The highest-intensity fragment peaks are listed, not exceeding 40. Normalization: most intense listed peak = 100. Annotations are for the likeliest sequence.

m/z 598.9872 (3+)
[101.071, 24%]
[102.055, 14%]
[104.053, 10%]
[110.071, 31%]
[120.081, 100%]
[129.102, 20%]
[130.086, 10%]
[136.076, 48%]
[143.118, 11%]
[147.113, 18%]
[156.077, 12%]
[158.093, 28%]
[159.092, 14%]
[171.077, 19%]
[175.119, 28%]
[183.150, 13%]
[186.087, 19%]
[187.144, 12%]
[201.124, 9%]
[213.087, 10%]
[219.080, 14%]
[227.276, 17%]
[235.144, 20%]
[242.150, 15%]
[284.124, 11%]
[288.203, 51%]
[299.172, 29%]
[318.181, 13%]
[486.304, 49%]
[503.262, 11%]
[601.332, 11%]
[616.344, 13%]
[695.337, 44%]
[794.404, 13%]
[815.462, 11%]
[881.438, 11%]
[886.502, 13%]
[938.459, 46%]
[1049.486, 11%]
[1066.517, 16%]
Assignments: 175.119 y1 +R; 288.203 y2 +L; 695.337 y5 +YED; 794.404 y6 +V; 881.438 y7 +S; 938.459 y8 +G; 1066.517 y9 +Q; 186.087 b2 +NA; 299.172 b3 +L; 503.262 b5 +FG; 616.344 b6 +I; 1049.486 y9-NH3; 158.093 a2; 242.150 internal IQ; 318.181 internal LFG; 101.071 Q immonium; 102.055 E immonium; 120.081 F immonium; 136.076 Y immonium
Peptide: NALFGIIQGSVYEDLR (prob. 99%)
PTMs: none
Formula: C81H127N21O25
Calculated monoisotopic mass: 1793.9312 Da
Matched intensity: 61%
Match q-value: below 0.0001
Precursor neutral mass: 1793.940 Da
Order not shown by the fragments: N1-A2, F4-G5, Y12-D14

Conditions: Digestion enzyme: trypsin. The experiment used HCD for fragmentation.